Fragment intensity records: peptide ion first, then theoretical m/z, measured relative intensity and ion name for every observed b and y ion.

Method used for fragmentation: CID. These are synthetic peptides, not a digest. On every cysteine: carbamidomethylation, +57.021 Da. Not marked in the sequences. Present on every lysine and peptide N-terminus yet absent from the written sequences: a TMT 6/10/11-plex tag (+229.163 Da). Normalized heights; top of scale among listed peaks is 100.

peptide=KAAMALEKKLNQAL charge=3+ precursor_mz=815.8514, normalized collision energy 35
329.736 17 b2 2+
365.255 13 b3 2+
430.775 17 b4 2+
445.241 9 y4
458.295 9 y6 2+
466.294 26 b5 2+
522.836 13 b6 2+
558.325 22 y5
587.428 70 b1
636.924 100 y7 2+
658.465 78 b2
701.445 65 y8 2+
729.502 17 b3
757.987 65 y9 2+
765.986 70 b8 2+
793.506 83 y10 2+
859.026 13 y11 2+
860.543 17 b4
894.544 13 y12 2+
915.582 26 y6
930.063 65 y13 2+
931.580 30 b5
944.615 30 b9 2+
1001.157 35 b10 2+
1044.664 61 b6
1058.178 52 b11 2+
1122.208 9 b12 2+
1157.726 9 b13 2+
1173.707 48 b7
1272.840 17 y7
1401.883 22 y8

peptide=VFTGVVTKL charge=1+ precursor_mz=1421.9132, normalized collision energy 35
476.307 6 b2
489.360 8 y2
577.355 9 b3
590.407 26 y3
634.376 25 b4
689.476 23 y4
733.445 47 b5
788.544 6 y5
832.513 53 b6
845.566 21 y6
933.561 26 b7
946.613 20 y7
1093.682 61 y8
1290.819 100 b8

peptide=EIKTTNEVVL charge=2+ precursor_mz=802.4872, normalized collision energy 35
359.213 3 b1
459.281 1 y4
472.297 3 b2
516.329 3 b5 2+
573.324 8 y5
623.384 1 y9 2+
637.871 48 b7 2+
674.372 4 y6
687.406 74 b8 2+
736.940 100 b9 2+
775.420 5 y7
829.555 3 b3
930.602 1 b4
1031.650 1 b5
1132.677 2 y8
1145.693 1 b6
1245.762 2 y9
1274.736 1 b7
1373.804 2 b8

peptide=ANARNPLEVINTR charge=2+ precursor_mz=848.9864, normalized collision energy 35
276.167 4 y2
301.207 15 b1
390.210 8 y3
415.250 12 b2
471.274 8 y8 2+
483.788 4 b7 2+
486.287 8 b3
503.294 12 y4
548.309 31 b8 2+
597.843 27 b9 2+
602.362 100 y5
606.346 12 y10 2+
641.865 4 y11 2+
642.388 31 b4
654.385 15 b10 2+
698.886 12 y12 2+
711.407 42 b11 2+
731.405 4 y6
756.431 27 b5
761.931 42 b12 2+
941.541 62 y8
966.568 8 b7
1055.584 35 y9
1095.611 85 b8
1194.679 31 b9
1282.723 8 y11
1307.763 19 b10
1396.766 8 y12
1421.806 12 b11
1522.854 23 b12

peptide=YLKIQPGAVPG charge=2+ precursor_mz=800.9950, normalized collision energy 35
497.272 1 y6
552.863 6 b5 2+
629.900 2 b7 2+
665.418 24 b8 2+
714.953 100 b9 2+
976.660 1 b4
1104.718 5 b5
1428.898 2 b9